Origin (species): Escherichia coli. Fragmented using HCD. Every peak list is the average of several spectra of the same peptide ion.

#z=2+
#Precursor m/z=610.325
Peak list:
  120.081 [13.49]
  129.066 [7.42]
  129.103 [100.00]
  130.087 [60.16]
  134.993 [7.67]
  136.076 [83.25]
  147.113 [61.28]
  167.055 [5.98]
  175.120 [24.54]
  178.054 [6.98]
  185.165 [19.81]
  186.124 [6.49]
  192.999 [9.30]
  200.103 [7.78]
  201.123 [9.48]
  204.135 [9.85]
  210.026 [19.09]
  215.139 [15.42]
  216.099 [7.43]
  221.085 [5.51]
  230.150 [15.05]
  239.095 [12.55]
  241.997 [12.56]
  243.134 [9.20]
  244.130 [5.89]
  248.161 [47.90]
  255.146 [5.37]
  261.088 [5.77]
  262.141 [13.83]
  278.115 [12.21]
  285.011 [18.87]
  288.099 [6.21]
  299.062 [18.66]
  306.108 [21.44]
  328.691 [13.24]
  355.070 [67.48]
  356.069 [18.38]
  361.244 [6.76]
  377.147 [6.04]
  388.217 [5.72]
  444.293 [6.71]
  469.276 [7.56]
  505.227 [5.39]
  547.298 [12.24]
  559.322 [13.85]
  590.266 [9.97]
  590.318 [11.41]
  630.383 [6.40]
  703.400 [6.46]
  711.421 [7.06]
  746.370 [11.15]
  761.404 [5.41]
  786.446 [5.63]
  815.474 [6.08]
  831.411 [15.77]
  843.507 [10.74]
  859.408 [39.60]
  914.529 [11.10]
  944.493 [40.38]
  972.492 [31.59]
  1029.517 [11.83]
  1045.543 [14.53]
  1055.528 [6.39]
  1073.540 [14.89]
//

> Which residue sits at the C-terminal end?
K, that is, lysine.

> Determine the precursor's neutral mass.
The expression (m/z − 1.00728) × 2 evaluates to 1218.635 Da.

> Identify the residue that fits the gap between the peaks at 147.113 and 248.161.
Observed 101.048, residue mass 101.048, matched to threonine (T).

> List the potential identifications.
(fo)-NYAGRPTALTK [99%]

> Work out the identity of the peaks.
{"AG internal": 129.066, "y1-H2O": 129.103, "y1-NH3": 130.087, "imm Y": 136.076, "y1": 147.113, "LT internal": 215.139, "y2-H2O": 230.150, "y2": 248.161, "a2": 278.115, "b2-H2O": 288.099, "b2": 306.108, "y3": 361.244, "b3": 377.147, "b5": 590.266, "y6": 630.383, "a8": 831.411, "y8": 843.507, "b8": 859.408, "a9": 944.493, "b9": 972.492, "a10": 1045.543, "b10-H2O": 1055.528, "b10": 1073.540}